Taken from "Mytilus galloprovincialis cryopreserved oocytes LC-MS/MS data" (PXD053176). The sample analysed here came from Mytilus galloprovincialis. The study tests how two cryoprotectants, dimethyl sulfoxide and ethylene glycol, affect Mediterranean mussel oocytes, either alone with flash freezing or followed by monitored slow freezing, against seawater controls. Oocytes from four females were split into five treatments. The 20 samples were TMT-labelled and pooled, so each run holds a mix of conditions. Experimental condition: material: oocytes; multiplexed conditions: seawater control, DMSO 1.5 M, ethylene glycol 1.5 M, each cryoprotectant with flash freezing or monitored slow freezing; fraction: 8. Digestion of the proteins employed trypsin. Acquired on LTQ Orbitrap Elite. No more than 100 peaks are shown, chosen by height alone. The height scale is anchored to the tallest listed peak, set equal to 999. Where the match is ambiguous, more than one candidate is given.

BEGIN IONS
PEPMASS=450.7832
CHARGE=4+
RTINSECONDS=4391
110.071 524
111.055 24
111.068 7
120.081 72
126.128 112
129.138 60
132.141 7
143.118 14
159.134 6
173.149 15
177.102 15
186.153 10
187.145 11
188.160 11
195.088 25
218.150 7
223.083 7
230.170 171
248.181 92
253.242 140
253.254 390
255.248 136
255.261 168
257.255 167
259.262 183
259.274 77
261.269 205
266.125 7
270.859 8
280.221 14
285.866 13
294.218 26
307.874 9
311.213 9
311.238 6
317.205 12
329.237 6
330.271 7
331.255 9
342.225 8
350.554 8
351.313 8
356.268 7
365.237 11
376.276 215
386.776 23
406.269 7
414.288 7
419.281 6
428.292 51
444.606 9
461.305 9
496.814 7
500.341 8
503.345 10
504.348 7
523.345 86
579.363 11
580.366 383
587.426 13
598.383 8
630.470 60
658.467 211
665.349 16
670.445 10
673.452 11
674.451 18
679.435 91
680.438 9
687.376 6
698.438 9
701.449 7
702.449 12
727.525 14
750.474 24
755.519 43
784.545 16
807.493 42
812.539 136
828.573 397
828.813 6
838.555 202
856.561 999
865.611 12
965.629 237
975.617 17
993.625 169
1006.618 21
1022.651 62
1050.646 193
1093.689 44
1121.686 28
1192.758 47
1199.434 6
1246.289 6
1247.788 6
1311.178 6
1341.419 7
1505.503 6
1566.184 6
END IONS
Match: [TMT6plex]-K[TMT6plex]APTHGAVGFK[TMT6plex]
Confidence: probable, 90%
PTMs: a TMT 6/10/11-plex tag on the N-terminus, a TMT 6/10/11-plex tag on K1 and a TMT 6/10/11-plex tag on K11
Molecular formula: C75[13C]12H141N18[15N]3O19
Precursor mass error: +0.6 ppm
Bonds covered: 10 of 10
Protein match: 26S proteasome regulatory subunit RPN3 (MGAL_10B088474, A0A8B6GHX0)
Organism: Mytilus galloprovincialis
Measured neutral mass: 1799.104 Da
Order not fixed by the main ion series: none
Matched peaks: 110.071 -> Imm-H | 120.081 -> Imm-F | 126.128 -> tag reporter | 129.138 -> tag reporter | 195.088 -> int. HG | 230.170 -> whole tag | 266.125 -> int. HGA | 294.218 -> b1^2 | 376.276 -> y1 | 523.345 -> y2 | 580.366 -> y3 | 587.426 -> b1 | 630.470 -> a2 | 658.467 -> b2 | 679.435 -> y4 | 680.438 -> y4 13C | 727.525 -> a3 | 750.474 -> y5 | 755.519 -> b3 | 807.493 -> y6 | 828.573 -> a4 | 838.555 -> b4-H2O | 856.561 -> b4 | 965.629 -> a5 | 975.617 -> b5-H2O | 993.625 -> b5 | 1022.651 -> a6 | 1050.646 -> b6 | 1093.689 -> a7 | 1121.686 -> b7